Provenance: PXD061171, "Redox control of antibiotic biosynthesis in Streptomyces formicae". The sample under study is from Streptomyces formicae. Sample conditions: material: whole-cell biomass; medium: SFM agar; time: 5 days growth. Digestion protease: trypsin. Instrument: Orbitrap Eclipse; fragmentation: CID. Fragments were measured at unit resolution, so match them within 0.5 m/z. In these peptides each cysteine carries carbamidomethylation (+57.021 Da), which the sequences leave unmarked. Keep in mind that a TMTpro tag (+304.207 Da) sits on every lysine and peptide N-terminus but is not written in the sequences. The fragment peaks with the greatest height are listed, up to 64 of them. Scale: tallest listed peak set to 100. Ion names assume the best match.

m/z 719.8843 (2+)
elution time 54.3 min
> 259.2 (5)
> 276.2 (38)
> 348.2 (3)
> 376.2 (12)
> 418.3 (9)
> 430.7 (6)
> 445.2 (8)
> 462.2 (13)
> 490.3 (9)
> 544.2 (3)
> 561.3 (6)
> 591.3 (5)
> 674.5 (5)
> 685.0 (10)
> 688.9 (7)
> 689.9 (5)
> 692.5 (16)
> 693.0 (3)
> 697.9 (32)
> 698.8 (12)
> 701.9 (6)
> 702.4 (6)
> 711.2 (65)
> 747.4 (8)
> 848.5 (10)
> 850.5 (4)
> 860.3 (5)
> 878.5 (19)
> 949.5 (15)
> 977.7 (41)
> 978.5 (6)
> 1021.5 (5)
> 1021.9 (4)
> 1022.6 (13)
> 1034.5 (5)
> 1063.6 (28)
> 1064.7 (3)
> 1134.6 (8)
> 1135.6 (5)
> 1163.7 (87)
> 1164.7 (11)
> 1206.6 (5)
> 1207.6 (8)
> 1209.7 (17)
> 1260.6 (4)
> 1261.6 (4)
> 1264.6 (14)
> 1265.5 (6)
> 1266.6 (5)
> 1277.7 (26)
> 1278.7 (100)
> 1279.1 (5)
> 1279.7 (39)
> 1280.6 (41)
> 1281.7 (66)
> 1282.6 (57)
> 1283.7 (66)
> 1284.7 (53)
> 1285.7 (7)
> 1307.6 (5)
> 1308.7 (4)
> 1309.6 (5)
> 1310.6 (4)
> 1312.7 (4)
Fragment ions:
276.2 y_2
462.2 y_4
561.3 y_5
747.4 y_6
848.5 y_7
949.5 y_8
1063.6 y_9
376.2 b_1
490.3 b_2
591.3 b_3
692.5 b_4
878.5 b_5
977.7 b_6
1034.5 b_7
1163.7 b_8
1264.6 b_9
259.2 y_2-NH3
445.2 y_4-NH3
544.2 y_5-NH3
674.5 b_4-H2O
348.2 a_1
850.5 a_5
711.2 precursor-H2O^2
978.5 b_6 M+1
1064.7 y_9 M+1
1164.7 b_8 M+1
1265.5 b_9 M+1
Best candidate: ANTTWVGETR, 99%
Mods: only the fixed ones
Chemical formula: C56[13C]7H100N16[15N]2O20
Monoisotopic mass: 1437.7537 Da
Mass error: +0.3 ppm
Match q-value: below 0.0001
Neutral mass: 1437.754 Da
Order not shown by the fragments: none